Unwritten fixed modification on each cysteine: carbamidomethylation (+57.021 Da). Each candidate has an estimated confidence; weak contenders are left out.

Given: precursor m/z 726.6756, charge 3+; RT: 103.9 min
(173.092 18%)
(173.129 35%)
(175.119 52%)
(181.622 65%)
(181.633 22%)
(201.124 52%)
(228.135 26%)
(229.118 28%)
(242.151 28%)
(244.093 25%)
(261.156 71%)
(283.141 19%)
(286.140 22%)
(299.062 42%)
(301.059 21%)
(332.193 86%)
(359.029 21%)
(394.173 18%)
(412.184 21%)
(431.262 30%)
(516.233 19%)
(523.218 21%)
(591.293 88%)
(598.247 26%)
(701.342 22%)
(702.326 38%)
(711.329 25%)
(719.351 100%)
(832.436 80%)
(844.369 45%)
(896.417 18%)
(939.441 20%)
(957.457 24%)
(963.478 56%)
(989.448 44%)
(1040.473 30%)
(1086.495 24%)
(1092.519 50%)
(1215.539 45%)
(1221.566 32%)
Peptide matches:
1) EAGATEGLDLEEMLQCVANK | 0.99
Formula: C89H148N24O35S2
Precursor error: +3.2 ppm
Explained intensity: 67%
Cleavages seen: 10 of 19
Residues whose order the peaks leave open: E1-D9, N19-K20
Ions assigned: a2 at 173.092; int LD-CO at 201.124; int LD at 229.118; int LQ at 242.151; y2 at 261.156; int GLD at 286.140; y3 at 332.193; b5-H2O at 412.184; y4 at 431.262; y5 at 591.293; b7-H2O at 598.247; y6-NH3 at 702.326; b8-H2O at 711.329; y6 at 719.351; y7 at 832.436; b9 at 844.369; b10-H2O at 939.441; b10 at 957.457; y8 at 963.478; b11 at 1086.495; y9 at 1092.519; b12 at 1215.539; y10 at 1221.566

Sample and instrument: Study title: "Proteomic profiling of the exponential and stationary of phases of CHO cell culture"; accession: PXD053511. The specimen is from Cricetulus griseus. Experimental condition: strain: CHO-K1GS (non-antibody producing); material: cell pellet; medium: CD FortiCHO with 4 mM L-glutamine; treatment: cycloheximide before harvest; dose: 100 µg/ml for 5 min; time: 96 h (exponential phase). Enzyme used for proteolysis: trypsin. Instrument = Orbitrap Eclipse; fragmentation = HCD.